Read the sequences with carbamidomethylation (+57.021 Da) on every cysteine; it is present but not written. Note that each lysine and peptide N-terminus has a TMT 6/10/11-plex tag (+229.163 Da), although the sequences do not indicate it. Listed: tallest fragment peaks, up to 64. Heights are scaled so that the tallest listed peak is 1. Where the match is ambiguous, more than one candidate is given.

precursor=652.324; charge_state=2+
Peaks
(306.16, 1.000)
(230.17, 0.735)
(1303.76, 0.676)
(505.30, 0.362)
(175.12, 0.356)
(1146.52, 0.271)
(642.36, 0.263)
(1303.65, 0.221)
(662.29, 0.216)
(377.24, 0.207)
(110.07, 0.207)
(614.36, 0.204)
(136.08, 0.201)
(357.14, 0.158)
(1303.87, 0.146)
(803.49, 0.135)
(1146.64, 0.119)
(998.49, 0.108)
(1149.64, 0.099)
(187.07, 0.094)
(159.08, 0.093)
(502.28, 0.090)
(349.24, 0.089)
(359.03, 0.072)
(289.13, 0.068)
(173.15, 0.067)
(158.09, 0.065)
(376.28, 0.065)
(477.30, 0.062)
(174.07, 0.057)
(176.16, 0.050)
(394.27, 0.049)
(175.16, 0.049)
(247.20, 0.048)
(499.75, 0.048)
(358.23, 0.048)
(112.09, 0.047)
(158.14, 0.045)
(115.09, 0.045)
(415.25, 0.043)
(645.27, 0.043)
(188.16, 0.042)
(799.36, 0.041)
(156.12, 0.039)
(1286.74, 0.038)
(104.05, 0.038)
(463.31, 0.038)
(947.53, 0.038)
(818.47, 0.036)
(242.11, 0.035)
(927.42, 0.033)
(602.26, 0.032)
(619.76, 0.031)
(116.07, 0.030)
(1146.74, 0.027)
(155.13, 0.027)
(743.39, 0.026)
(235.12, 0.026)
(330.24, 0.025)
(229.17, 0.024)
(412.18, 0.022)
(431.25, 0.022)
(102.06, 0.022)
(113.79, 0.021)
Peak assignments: 104.05 (imm. M), 110.07 (imm. H), 112.09 (imm. R-17), 158.09 (y1-17), 175.12 (y1), 230.17 (tag ion), 235.12 (int HP), 242.11 (int PGS), 289.13 (y2-17), 306.16 (y2), 349.24 (a1), 357.14 (int PGSD), 377.24 (b1), 477.30 (a2), 499.75 (b7^2+), 505.30 (b2), 614.36 (a3), 642.36 (b3), 645.27 (y6-17), 662.29 (y6), 799.36 (y7), 927.42 (y8), 998.49 (b7), 1303.65 (precursor)
Interpretation: FQHPGSDMR (confidence 0.98)
Explained intensity: 60%
Bonds covered: 5 of 8
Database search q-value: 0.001
Source protein: Caveolae-associated protein 2 (CAVIN2, O95810)
Residues: 11-19
Protein's organism: Homo sapiens

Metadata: Taxon: Homo sapiens. Recorded for this sample: strain: iPSC line with NKX2-1 GFP and SFTPC tdTomato reporters; material: iPSC-derived alveolar epithelial type 2 cells; genotype: doxycycline-inducible KRAS G12D in AAVS1; extract: whole proteome; tmt mix: doxycycline vs vehicle. Peptides were produced with trypsin as the protease. Data were collected on Q Exactive HF-X. Processing: isotope clusters collapsed and converted to charge 1; other peaks left as measured.